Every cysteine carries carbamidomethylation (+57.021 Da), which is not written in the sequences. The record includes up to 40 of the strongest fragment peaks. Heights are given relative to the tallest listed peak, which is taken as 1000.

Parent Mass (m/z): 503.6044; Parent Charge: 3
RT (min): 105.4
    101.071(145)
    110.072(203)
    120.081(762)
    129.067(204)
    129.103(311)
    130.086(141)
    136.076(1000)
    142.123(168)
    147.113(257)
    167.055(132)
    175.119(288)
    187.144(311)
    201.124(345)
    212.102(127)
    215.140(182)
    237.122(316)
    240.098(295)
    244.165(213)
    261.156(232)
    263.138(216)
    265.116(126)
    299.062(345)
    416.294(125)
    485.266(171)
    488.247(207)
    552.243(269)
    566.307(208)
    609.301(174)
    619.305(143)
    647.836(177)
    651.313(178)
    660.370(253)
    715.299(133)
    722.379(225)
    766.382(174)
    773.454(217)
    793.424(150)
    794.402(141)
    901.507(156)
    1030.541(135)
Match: LTYTQ(+0.98)QLEDLKR
Probability correct: 90%
Not ruled out: LTYTQQ(+0.98)LEDLKR, probability 5%
Chemical formula: C66H109N17O23; Calculated mass: 1507.7882 Da; Matched intensity: 33%; Protein: Myosin-7 (MYH7, P12883); Precursor neutral mass: 1507.791 Da
Assigned peaks under the best match:
    101.071(145) "imm Q"
    110.072(203) "unknown"
    120.081(762) "unknown"
    129.067(204) "unknown"
    129.103(311) "unknown"
    130.086(141) "unknown"
    136.076(1000) "imm Y"
    142.123(168) "unknown"
    147.113(257) "unknown"
    167.055(132) "unknown"
    175.119(288) "y_1"
    187.144(311) "a_2"
    201.124(345) "unknown"
    212.102(127) "unknown"
    215.140(182) "b_2"
    237.122(316) "unknown"
    240.098(295) "unknown"
    244.165(213) "unknown"
    261.156(232) "unknown"
    263.138(216) "unknown"
    265.116(126) "unknown"
    299.062(345) "unknown"
    416.294(125) "y_3"
    485.266(171) "unknown"
    488.247(207) "unknown"
    552.243(269) "unknown"
    566.307(208) "y_9 2+"
    609.301(174) "unknown"
    619.305(143) "unknown"
    647.836(177) "y_10 2+"
    651.313(178) "unknown"
    660.370(253) "y_5"
    715.299(133) "unknown"
    722.379(225) "unknown"
    766.382(174) "unknown"
    773.454(217) "y_6"
    793.424(150) "unknown"
    794.402(141) "unknown"
    901.507(156) "y_7"
    1030.541(135) "y_8"

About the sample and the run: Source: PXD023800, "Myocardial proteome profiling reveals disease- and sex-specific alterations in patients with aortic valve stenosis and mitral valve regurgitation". Species: Homo sapiens. Conditions of this sample: run type: pooled QC; method: Q Exactive HF-X, label-free data-dependent acquisition, unfractionated. The protease here was trypsin. The spectra were recorded with HCD fragmentation.